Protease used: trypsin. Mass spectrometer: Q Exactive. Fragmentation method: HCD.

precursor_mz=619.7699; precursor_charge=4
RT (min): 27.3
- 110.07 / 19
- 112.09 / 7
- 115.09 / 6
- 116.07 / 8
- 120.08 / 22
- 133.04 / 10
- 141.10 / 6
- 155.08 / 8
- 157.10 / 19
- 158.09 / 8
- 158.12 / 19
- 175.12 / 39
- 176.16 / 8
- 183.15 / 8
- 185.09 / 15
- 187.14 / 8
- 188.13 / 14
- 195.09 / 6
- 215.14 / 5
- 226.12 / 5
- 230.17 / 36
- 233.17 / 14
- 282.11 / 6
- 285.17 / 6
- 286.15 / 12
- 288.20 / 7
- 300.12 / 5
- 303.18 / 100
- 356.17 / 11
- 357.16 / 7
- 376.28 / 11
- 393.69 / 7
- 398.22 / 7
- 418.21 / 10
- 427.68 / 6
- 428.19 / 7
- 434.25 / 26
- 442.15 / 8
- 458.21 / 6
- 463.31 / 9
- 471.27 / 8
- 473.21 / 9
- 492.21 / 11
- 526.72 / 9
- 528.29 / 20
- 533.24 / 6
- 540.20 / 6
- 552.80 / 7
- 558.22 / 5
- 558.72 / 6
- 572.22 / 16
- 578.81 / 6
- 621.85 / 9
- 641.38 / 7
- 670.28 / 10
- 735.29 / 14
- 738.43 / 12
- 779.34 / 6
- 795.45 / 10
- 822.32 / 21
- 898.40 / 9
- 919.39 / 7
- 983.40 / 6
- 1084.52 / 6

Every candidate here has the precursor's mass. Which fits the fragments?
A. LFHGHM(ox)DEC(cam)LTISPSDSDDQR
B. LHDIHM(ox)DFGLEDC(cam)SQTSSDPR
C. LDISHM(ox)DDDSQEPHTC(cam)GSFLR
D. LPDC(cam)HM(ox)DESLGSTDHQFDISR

Answer: A
Matches (b and y ions) = 13 for A, 1 for B, 2 for C and 1 for D.

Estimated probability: 90%
Could also be: LFHGH(ox)MDEC(cam)LTISPSDSDDQR 5%
Assigned peaks, assuming the first:
ion	m/z
y2	303.18
y1	175.12
imm. F	120.08
y7	822.32
imm. H	110.07
int SP-CO	157.10
b9²⁺	572.22
int SP	185.09
a2	233.17
y6	735.29
y2-NH3	286.15
b8²⁺	492.21
imm. C(cam)	133.04
y3	418.21
b11-H2O²⁺	670.28
int LT-CO	187.14
y1-NH3	158.09
imm. R-NH3	112.09
b3	398.22
y8	919.39
y4	533.24
b7²⁺	427.68
b13²⁺	779.34
b8	983.40
int HG	195.09
y2-H2O	285.17
int PSD-H2O	282.11
int LT	215.14
int PSD	300.12